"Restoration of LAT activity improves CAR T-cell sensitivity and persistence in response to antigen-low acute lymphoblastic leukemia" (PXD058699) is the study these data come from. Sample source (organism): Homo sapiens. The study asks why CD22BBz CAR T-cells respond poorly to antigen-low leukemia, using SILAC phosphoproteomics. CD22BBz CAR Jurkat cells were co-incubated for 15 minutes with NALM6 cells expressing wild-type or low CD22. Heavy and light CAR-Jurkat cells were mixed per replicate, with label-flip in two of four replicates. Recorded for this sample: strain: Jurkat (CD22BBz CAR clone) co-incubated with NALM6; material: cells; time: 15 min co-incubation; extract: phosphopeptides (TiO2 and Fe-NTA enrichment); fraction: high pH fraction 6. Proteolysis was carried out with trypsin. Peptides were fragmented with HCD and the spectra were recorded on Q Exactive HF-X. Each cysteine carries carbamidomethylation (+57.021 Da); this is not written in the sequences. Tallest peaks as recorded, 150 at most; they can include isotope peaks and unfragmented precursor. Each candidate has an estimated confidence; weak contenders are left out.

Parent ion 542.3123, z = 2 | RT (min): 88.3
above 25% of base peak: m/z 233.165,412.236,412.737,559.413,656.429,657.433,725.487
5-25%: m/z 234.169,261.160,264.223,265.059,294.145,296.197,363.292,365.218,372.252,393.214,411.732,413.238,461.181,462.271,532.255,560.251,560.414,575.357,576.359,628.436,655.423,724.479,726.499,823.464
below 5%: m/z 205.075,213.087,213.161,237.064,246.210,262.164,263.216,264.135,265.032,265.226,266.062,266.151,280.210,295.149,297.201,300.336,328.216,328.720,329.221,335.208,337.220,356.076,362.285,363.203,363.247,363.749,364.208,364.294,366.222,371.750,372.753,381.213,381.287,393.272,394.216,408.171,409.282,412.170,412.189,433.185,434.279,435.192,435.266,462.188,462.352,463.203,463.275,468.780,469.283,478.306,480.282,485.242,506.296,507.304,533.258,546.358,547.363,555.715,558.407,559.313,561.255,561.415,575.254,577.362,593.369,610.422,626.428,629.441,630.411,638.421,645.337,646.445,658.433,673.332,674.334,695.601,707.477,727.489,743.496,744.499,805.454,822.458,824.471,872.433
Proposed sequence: FLPS[+79.9663]PVVIK[+4.0251] (confidence 0.99)
Mods: phosphorylation on S4 and a SILAC label on K9 | Formula: C50H79[2H]4N10O14P | Monoisotopic mass: 1082.6079 Da | Precursor error: +2.0 ppm | Explained intensity: 57% | Bond coverage: 5 of 8 | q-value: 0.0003 | Protein match: Cullin-3 (CUL3, Q13618) | Position in protein: 734-742 | Protein's organism: Homo sapiens
Identified fragments: 233.165 (a2), 412.236 (y7^2+), 725.487 (y7-98), 559.413 (y5), 412.737 (y7^2+ M+1), 265.059 (int(PS[+79.9663])), 264.223 (y2), 261.160 (b2), 823.464 (y7), 560.251 (int(PS[+79.9663]PVV)), 234.169 (a2 M+1), 363.292 (y3), 461.181 (int(PS[+79.9663]PV)), 560.414 (y5 M+1), 628.436 (y6-98), 296.197 (int(PVV)), 413.238 (y7^2+ M+2), 363.247 (y7-98^2+), 824.471 (y7 M+1), 673.332 (int(PS[+79.9663]PVVI)), 409.282 (int(PVVI)), 561.255 (int(PS[+79.9663]PVV) M+1), 629.441 (y6-98 M+1), 237.064 (int(PS[+79.9663]-28)), 265.226 (y2 M+1), 462.188 (int(PS[+79.9663]PV) M+1), 468.780 (y8^2+), 363.749 (y7-98^2+ M+1), 262.164 (b2 M+1), 246.210 (y2-18), 364.294 (y3 M+1), 674.334 (int(PS[+79.9663]PVVI) M+1), 266.062 (int(PS[+79.9663]) M+1), 213.161 (int(VI)), 297.201 (int(PVV) M+1), 561.415 (y5 M+2), 469.283 (y8^2+ M+1), 805.454 (y7-18), 280.210 (y5^2+)